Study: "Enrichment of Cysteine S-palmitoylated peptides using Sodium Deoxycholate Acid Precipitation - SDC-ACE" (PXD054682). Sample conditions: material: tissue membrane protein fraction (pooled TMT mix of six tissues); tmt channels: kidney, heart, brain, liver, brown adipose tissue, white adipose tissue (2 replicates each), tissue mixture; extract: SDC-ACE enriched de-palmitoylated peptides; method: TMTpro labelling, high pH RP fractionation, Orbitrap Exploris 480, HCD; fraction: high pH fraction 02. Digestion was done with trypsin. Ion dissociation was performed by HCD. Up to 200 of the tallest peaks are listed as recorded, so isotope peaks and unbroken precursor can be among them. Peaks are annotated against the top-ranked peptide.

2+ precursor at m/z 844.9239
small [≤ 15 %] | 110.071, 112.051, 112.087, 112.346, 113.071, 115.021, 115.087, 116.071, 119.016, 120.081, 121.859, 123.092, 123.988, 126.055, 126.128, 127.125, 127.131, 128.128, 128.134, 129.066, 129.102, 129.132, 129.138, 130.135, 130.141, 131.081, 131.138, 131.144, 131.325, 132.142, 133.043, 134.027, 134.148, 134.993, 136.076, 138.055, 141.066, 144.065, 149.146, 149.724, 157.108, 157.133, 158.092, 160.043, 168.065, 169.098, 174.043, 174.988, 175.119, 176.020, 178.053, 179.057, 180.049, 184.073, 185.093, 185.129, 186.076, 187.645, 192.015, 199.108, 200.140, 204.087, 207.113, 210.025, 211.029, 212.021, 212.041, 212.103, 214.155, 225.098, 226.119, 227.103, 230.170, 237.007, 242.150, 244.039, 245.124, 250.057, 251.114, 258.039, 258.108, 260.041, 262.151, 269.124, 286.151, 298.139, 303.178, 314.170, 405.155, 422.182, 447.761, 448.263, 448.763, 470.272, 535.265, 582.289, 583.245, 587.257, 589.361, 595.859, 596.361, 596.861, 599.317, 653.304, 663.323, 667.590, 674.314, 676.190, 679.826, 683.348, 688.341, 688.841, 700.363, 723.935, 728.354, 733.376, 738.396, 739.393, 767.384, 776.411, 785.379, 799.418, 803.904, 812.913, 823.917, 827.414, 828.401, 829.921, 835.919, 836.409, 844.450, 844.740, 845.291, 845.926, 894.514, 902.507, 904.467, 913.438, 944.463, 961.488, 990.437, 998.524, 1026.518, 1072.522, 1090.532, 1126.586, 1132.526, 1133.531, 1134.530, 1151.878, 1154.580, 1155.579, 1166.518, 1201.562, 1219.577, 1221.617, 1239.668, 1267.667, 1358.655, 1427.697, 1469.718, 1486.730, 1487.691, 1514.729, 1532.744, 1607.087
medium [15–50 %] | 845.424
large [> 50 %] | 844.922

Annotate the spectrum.
112.087: Imm-R-NH3
133.043: Imm-C(cam)
157.108: y1-H2O
157.133: a2
158.092: y1-NH3
175.119: y1
185.129: b2
245.124: y2-NH3
262.151: y2
314.170: b3
405.155: y3-NH3
422.182: y3
470.272: b4
535.265: y4
582.289: b5-NH3
599.317: b5
663.323: y5
679.826: y11-NH3^2+
688.341: y11^2+
688.841: y11^2+ M+1
700.363: a6
728.354: b6
776.411: y6
785.379: b7
835.919: parent-H2O^2+
836.409: parent-NH3^2+
844.922: parent^2+
845.424: parent^2+ M+1
845.926: parent^2+ M+2
904.467: y7
913.438: b8
944.463: y8-NH3
961.488: y8
998.524: a9
1026.518: b9
1072.522: y9-H2O
1090.532: y9
1126.586: a10
1154.580: b10
1155.579: b10 M+1
1201.562: y10-H2O
1219.577: y10
1239.668: a11
1267.667: b11
1358.655: y11-NH3
1427.697: b12
1486.730: a13
1487.691: y12-NH3
1514.729: b13

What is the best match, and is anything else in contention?
AIEREEGQLQLC[+57.0215]SR
Conf.: very strong

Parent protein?
Glutamate receptor ionotropic, NMDA 1 (Grin1, P35438, Mus musculus), residues 921 to 934.

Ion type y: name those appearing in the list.
y1, y2, y3, y4, y5, y6, y7, y8, y9, y10 and y11.

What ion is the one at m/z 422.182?
Ion y3 is the peak at m/z 422.182: the last 3 residues (CSR), charge 1+.